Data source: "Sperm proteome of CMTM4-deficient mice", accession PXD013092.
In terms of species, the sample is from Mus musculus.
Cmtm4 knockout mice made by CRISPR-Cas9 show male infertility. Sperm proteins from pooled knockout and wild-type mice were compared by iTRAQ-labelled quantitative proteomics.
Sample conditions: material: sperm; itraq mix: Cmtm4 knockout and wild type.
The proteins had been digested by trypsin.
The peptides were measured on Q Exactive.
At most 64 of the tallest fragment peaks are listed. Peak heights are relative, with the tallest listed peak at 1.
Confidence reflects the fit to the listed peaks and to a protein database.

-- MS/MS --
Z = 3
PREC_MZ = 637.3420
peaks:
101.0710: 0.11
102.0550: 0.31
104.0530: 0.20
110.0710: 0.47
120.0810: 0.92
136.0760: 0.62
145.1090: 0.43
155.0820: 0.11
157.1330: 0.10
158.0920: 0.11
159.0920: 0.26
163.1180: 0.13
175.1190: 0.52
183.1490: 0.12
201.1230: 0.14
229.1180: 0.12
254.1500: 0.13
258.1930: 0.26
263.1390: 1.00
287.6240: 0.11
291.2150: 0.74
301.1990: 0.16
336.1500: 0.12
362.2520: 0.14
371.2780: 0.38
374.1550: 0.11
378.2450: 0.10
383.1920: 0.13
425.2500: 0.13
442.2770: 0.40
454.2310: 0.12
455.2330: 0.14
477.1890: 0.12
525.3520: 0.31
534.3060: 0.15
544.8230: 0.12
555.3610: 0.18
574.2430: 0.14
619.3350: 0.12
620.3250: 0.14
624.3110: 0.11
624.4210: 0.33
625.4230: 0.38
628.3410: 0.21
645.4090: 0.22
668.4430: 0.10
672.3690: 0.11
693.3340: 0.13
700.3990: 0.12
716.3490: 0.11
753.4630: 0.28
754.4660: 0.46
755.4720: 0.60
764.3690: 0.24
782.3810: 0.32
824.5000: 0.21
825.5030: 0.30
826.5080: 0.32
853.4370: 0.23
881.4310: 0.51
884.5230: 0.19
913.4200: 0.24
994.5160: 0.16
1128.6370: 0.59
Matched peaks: 175.1190 is y1 +R, 442.2770 is y4 +PGI, 555.3610 is y5 +L, 668.4430 is y6 +L, 755.4720 is y7 +S, 378.2450 is y7^2, 884.5230 is y8 +E, 1128.6370 is y10 +ML, 624.3110 is b4, 782.3810 is b6 +SA, 913.4200 is b7 +M, 158.0920 is y1-NH3, 425.2500 is y4-NH3, 693.3340 is b5-H2O, 764.3690 is b6-H2O, 101.0710 is imm. Q, 102.0550 is imm. E, 104.0530 is imm. M, 136.0760 is imm. Y, 145.1090 is tag ion
Assignment: [iTRAQ4plex]-TQYSSAMLESLLPGIR
Estimated confidence: firm
Calculated monoisotopic mass: 1909.0101 Da
Error: -3.1 ppm
Matched intensity: 34%
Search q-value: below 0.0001
Source protein: Puromycin-sensitive aminopeptidase (Npepps, Q11011)